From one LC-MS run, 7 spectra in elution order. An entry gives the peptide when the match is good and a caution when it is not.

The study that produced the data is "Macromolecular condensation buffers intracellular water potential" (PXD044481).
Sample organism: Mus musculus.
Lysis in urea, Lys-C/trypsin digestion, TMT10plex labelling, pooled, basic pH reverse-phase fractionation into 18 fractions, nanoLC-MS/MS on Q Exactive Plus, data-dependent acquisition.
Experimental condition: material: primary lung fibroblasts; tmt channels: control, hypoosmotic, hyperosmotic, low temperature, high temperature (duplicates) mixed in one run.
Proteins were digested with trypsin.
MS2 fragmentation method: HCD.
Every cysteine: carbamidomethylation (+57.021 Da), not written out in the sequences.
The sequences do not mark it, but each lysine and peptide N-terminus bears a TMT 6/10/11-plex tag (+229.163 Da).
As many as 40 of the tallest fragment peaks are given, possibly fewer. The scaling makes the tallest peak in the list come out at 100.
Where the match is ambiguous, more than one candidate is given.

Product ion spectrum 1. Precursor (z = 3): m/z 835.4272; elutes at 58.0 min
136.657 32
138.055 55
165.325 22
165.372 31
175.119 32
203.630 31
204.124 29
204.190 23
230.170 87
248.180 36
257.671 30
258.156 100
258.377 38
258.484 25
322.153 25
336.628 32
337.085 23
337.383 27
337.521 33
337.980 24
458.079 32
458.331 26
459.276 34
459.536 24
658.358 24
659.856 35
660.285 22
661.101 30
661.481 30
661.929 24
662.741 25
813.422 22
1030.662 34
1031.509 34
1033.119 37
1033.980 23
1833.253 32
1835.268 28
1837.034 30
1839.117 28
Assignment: ALEDETKNHEAQIQDM[Oxidation]R via the M+2 peak
Est. probability: 0.60
Peak labels:
- y_1+, 175.119
- y_2+, 322.153
- b_4+, 658.358
- b_10++, 813.422
- y_2-CH4SO+, 258.156
- cleaved tag, 230.170

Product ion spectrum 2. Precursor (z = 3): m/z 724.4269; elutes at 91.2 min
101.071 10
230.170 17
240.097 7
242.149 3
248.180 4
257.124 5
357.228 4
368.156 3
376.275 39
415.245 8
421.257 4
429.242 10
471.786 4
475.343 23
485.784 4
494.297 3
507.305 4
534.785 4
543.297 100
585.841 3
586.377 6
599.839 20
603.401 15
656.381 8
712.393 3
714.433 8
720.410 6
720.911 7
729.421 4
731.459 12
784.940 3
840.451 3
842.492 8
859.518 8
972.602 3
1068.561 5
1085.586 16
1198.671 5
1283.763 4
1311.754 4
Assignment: RQSQQLDLLQQQVK via the M+1 peak
Est. probability: 0.99
Modified residues: only the fixed ones
Peak labels:
- y_1+, 376.275
- y_2+, 475.343
- y_3+, 603.401
- y_4+, 731.459
- y_5+, 859.518
- y_6+, 972.602
- b_4+, 729.421
- b_5++, 429.242
- b_6++, 485.784
- b_7+, 1085.586
- b_7++, 543.297
- b_8+, 1198.671
- b_8++, 599.839
- b_9+, 1311.754
- b_9++, 656.381
- b_10++, 720.410
- y_3-NH3+, 586.377
- y_4-NH3+, 714.433
- y_5-NH3+, 842.492
- b_4-NH3+, 712.393
- b_5-NH3+, 840.451
- b_7-NH3+, 1068.561
- b_7-NH3++, 534.785
- a_9+, 1283.763
- int(QL), 242.149
- int(QQ), 257.124
- Imm-Q, 101.071
- cleaved tag, 230.170
- b_10++ 13C, 720.911

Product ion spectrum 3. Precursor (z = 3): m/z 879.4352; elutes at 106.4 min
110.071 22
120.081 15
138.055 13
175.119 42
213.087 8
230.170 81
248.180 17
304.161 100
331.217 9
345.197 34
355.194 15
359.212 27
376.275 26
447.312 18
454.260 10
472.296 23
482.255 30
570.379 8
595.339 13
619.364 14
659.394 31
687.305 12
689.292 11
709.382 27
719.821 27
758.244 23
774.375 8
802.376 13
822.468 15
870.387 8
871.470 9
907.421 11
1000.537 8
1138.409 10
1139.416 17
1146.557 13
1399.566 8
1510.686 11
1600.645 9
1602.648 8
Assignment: DHINLPGFCGQNPLRGPNDER via the M+1 peak
Est. probability: 0.90
Modified residues: only the fixed ones
Peak labels:
- y_1+, 175.119
- y_2+, 304.161
- y_6+, 687.305
- y_16++, 907.421
- b_1+, 345.197
- b_2+, 482.255
- b_3+, 595.339
- b_4+, 709.382
- b_4++, 355.194
- b_5+, 822.468
- a_2+, 454.260
- Imm-H, 110.071
- Imm-F, 120.081
- cleaved tag, 230.170

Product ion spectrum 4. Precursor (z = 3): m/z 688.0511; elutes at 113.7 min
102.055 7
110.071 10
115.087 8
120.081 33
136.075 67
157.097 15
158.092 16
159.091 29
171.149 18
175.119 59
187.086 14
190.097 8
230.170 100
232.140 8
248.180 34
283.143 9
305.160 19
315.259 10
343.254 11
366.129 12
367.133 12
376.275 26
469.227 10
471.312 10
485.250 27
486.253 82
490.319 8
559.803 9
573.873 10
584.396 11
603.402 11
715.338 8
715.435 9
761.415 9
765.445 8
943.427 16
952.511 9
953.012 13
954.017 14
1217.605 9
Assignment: LQLMVEERDDLNK via the M+1 peak
Est. probability: 0.90
Modified residues: only the fixed ones
Peak labels:
- y_1+, 376.275
- y_2+, 490.319
- y_3+, 603.402
- y_7++, 559.803
- b_1+, 343.254
- b_2+, 471.312
- b_3+, 584.396
- b_4+, 715.435
- a_1+, 315.259
- Imm-E, 102.055
- cleaved tag, 230.170

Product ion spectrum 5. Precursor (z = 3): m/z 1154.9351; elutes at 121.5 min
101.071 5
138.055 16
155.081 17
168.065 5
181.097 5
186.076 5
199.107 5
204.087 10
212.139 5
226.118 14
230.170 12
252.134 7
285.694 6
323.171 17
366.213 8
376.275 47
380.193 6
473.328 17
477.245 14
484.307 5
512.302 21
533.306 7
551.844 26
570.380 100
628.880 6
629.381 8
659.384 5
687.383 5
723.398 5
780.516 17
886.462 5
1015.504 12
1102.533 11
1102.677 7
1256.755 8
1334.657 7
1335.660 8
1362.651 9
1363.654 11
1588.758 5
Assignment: GPQPNYESPYPGAPTFGSQPGPPQPLPPK via the M+2 peak
Est. probability: 0.90
Modified residues: only the fixed ones
Peak labels:
- y_1+, 376.275
- y_2+, 473.328
- y_3+, 570.380
- y_3++, 285.694
- y_5+, 780.516
- y_8+, 1102.677
- y_8++, 551.844
- y_10+, 1256.755
- y_10++, 628.880
- b_3+, 512.302
- b_5+, 723.398
- b_6+, 886.462
- b_7+, 1015.504
- b_8+, 1102.533
- b_10+, 1362.651
- a_3+, 484.307
- a_10+, 1334.657
- int(PG), 155.081
- int(PT-H2O), 181.097
- int(PT), 199.107
- int(PQ), 226.118
- int(PGP), 252.134
- int(PQP), 323.171
- int(QPGP), 380.193
- int(PGPPQ), 477.245
- int(PPQPL), 533.306
- Imm-Q, 101.071
- cleaved tag, 230.170
- y_10++ 13C, 629.381
- a_10+ 13C, 1335.660
- b_10+ 13C, 1363.654

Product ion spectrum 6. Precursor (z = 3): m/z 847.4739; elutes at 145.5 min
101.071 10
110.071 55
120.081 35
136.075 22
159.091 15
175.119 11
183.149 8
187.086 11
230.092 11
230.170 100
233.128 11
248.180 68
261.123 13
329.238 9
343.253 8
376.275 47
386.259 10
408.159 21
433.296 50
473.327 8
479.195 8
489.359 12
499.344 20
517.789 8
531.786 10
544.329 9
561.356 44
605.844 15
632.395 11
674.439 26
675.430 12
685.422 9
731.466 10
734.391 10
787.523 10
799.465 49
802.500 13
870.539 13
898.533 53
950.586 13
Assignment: VGIWNVPYM[Oxidation]ANVYLIQGK via the M+1 peak
Est. probability: 0.80
Runners-up: VGIWNVP[Oxidation]YMANVYLIQGK via the M+1 peak (0.15); VGIWNVPYM[Oxidation]AN[Deamidated]VYLIQGK (0.05)
Peak labels (top candidate):
- y_1+, 376.275
- y_2+, 433.296
- y_3+, 561.356
- y_4+, 674.439
- y_5+, 787.523
- y_6+, 950.586
- b_1+, 329.238
- b_2+, 386.259
- b_3+, 499.344
- b_4+, 685.422
- b_5+, 799.465
- b_6+, 898.533
- y_3-NH3+, 544.329
- a_6+, 870.539
- int(PY-CO), 233.128
- int(PY), 261.123
- int(PYM[Oxidation]), 408.159
- int(PYM[Oxidation]A), 479.195
- Imm-Q, 101.071
- Imm-Y, 136.075
- Imm-W, 159.091
- cleaved tag, 230.170

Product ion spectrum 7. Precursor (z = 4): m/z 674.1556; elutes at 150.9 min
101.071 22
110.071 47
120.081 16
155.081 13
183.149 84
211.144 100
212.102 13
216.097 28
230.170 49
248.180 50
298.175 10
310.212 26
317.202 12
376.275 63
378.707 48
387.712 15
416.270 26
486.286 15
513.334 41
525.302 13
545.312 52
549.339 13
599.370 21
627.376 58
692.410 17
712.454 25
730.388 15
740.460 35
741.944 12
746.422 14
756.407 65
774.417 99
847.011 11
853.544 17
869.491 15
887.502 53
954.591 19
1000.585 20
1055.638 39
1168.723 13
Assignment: SVEQTLLPLVSQITTLINHK via the M+1 peak
Est. probability: 0.99
Modified residues: only the fixed ones
Peak labels:
- y_1+, 376.275
- y_2+, 513.334
- y_3+, 627.376
- y_4+, 740.460
- y_5+, 853.544
- y_6+, 954.591
- y_7+, 1055.638
- y_8+, 1168.723
- y_10++, 692.410
- y_11++, 741.944
- y_13++, 847.011
- b_1+, 317.202
- b_2+, 416.270
- b_3+, 545.312
- b_5+, 774.417
- b_6+, 887.502
- b_7+, 1000.585
- b_5-H2O+, 756.407
- b_6-H2O+, 869.491
- a_5+, 746.422
- int(LP-CO), 183.149
- int(LP), 211.144
- int(SQ), 216.097
- int(PLV), 310.212
- int(PLVSQ), 525.302
- Imm-Q, 101.071
- Imm-H, 110.071
- cleaved tag, 230.170